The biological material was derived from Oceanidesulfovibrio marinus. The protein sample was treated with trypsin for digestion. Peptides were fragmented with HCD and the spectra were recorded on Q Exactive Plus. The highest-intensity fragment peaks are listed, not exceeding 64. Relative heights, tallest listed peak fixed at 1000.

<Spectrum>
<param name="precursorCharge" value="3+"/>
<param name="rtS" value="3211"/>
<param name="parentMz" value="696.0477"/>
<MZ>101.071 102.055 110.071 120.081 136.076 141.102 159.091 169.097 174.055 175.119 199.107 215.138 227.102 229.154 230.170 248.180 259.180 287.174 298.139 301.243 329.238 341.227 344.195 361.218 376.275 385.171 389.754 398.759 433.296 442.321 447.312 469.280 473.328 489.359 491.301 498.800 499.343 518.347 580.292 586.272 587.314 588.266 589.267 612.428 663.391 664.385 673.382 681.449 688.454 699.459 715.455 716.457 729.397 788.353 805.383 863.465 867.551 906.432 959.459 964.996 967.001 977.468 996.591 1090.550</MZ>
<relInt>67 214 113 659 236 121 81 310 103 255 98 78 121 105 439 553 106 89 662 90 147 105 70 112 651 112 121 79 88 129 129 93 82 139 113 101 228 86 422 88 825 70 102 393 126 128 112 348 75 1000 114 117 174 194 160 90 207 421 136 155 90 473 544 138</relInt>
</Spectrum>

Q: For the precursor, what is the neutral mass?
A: That works out to 2085.121 Da: (m/z − 1.00728) × 3.

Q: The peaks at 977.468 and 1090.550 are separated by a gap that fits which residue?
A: That is a gap of 113.082, so it matches leucine or isoleucine (L/I) (residue mass 113.084).

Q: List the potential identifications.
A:
1. (+229.16)-VLGLSPAELATW(+31.99)PESVR	0.90

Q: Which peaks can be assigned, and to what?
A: y1 (175.119), y3 (361.218), y5 (587.314), y6 (805.383), y7 (906.432), y8 (977.468), y9 (1090.550), b1 (329.238), b2 (442.321), b3 (499.343), b4 (612.428), b5 (699.459), b7 (867.551), b8 (996.591), y3-NH3 (344.195), y6-NH3 (788.353), y8-H2O (959.459), b5-H2O (681.449), a1 (301.243), internal PA-CO (141.102), internal PA (169.097), internal PE-CO (199.107), internal PE (227.102), internal PAE (298.139), internal SPAE (385.171), imm E (102.055), imm W (159.091), cleaved tag (230.170)

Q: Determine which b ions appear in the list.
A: b1, b2, b3, b4, b5, b7 and b8.

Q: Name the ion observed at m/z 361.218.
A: m/z 361.218 is identified as y3, representing the last 3 residues (SVR), charge 1+.

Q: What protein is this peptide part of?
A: FAD-binding oxidoreductase (E8L03_19270, A0ABX6NJS6), residues 19 to 35; the same sequence is also encoded elsewhere (other genes: 1).

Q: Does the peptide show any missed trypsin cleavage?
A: No, none.